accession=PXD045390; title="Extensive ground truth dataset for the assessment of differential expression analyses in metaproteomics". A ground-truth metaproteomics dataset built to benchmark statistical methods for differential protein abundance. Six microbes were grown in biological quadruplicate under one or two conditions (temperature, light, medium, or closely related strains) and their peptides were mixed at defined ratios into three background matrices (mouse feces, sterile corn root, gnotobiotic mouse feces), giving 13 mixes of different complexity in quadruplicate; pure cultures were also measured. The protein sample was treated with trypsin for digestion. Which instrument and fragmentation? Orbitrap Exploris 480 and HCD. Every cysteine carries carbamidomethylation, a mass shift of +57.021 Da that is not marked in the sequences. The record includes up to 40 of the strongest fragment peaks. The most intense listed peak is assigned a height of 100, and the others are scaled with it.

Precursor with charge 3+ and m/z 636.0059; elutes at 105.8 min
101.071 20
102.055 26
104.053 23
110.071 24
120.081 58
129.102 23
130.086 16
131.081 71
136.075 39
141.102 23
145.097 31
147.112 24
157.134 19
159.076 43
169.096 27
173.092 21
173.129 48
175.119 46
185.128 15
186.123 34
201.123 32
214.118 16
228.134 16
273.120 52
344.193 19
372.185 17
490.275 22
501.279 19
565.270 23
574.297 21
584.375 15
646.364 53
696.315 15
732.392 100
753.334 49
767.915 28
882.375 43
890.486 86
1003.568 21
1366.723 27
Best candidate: SANVAPPHELPFPFNIR (confidence 0.99)
PTMs: none | Molecular formula: C89H132N24O23 | Calculated monoisotopic mass: 1904.9897 Da | Precursor error: +3.2 ppm | Intensity explained: 62% | Bonds covered: 9 of 16 | Observed mass: 1904.996 Da | Residues the ladder does not order: S1-A2, P7-E9, P11-F12, P13-I16
Interpreted peaks:
102.055,imm E
110.071,imm H
120.081,imm F
131.081,a2
141.102,internal-AP-CO
159.076,b2
169.096,internal-AP
175.119,y1
186.123,internal-NV-CO
214.118,internal-NV
228.134,internal-NI
273.120,b3
344.193,a4
372.185,b4
574.297,internal-PPHEL
646.364,y5
732.392,y12++
767.915,y13++
890.486,y7
1003.568,y8
1366.723,y11